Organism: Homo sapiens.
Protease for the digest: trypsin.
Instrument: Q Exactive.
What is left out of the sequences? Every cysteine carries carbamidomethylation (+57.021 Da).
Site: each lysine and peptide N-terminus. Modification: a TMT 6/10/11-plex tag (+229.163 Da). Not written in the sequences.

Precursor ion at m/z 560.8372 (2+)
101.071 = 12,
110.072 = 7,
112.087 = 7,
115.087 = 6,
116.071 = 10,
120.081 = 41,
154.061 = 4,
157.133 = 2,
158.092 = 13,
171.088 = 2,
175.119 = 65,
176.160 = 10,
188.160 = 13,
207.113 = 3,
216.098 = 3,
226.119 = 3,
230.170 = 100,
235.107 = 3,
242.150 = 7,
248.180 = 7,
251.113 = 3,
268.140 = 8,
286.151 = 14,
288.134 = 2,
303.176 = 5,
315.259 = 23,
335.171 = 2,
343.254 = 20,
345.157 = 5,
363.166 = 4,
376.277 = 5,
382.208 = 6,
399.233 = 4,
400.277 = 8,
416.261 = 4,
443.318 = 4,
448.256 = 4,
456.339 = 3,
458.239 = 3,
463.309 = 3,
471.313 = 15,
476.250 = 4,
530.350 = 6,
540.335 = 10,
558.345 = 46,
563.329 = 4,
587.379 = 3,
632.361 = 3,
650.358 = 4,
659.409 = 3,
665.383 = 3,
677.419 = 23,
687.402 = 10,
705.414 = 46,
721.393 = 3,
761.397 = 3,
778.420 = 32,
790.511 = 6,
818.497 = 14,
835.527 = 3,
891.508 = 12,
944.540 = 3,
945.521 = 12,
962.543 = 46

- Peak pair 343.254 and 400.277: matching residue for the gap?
  For a gap of 57.023, the match is glycine (G), with residue mass 57.021.

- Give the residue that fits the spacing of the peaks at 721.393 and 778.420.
  The peaks are 57.027 apart, matching glycine (G) with residue mass 57.021.

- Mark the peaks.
  101.071 → immonium Q
112.087 → immonium R-NH3
120.081 → immonium F
158.092 → y1-NH3
175.119 → y1
207.113 → internal SF-CO
216.098 → internal GAS
230.170 → intact tag
235.107 → internal SF
242.150 → internal LQ
286.151 → y2-NH3
303.176 → y2
315.259 → a1
343.254 → b1
363.166 → internal GASF
399.233 → y3-NH3
400.277 → b2
416.261 → y3
443.318 → a3
471.313 → b3
476.250 → internal SFLQ
530.350 → a4
540.335 → b4-H2O
558.345 → b4
563.329 → y4
650.358 → y5
677.419 → a5
687.402 → b5-H2O
705.414 → b5
721.393 → y6
761.397 → y7-NH3
778.420 → y7
818.497 → b6

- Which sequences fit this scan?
  IGASFLQR
Confidence in the match: almost certain

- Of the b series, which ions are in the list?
  b1, b2, b3, b4, b5 and b6.

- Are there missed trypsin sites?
  The peptide contains none.

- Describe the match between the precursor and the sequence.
  The calculated m/z equals 560.8374; accordingly, the error equals -0.4 ppm.

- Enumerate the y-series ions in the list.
  y1, y2, y3, y4, y5, y6 and y7.